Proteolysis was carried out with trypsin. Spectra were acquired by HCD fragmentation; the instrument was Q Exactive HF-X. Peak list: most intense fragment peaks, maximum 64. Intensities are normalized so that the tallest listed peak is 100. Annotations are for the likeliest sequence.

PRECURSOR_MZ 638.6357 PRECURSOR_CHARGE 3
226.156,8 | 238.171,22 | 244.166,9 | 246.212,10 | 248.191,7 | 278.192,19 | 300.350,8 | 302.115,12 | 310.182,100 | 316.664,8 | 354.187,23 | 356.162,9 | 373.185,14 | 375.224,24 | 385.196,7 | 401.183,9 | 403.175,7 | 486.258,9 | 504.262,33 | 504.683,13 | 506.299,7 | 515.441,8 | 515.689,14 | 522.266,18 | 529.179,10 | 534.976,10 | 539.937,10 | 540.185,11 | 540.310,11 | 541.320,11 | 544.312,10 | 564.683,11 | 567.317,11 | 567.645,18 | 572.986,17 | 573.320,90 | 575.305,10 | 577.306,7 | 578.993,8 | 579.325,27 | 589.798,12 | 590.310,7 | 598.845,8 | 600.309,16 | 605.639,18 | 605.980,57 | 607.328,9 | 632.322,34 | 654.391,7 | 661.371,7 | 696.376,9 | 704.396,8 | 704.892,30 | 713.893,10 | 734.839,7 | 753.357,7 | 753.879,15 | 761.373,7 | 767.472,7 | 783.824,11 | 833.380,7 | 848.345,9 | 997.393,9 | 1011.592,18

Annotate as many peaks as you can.
310.18: y2 +ER[Label:13C(6)] | 522.27: y4 +PD | 654.39: y5 +K[Label:2H(4)] | 767.47: y6 +L | 1011.59: y8 +PF | 506.30: y8(2+) | 589.80: y9(2+) +S[Phospho] | 504.26: y4-H2O | 403.18: b6-H3PO4(2+) | 696.38: b11-H3PO4(2+) | 753.88: b12-H3PO4(2+) | 605.98: prec-H3PO4(3+)

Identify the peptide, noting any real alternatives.
DR[Label:13C(6)]ES[Phospho]R[Label:13C(6)]S[Phospho]PFLK[Label:2H(4)]PDER[Label:13C(6)]
Certainty: 99%

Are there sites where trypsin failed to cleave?
Zero missed sites.

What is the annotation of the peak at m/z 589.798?
m/z 589.798 is y9(2+): the last 9 residues (SPFLKPDER), charge 2+.

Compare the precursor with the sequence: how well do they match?
From the calculated m/z, 638.6367, an error of -1.5 ppm follows.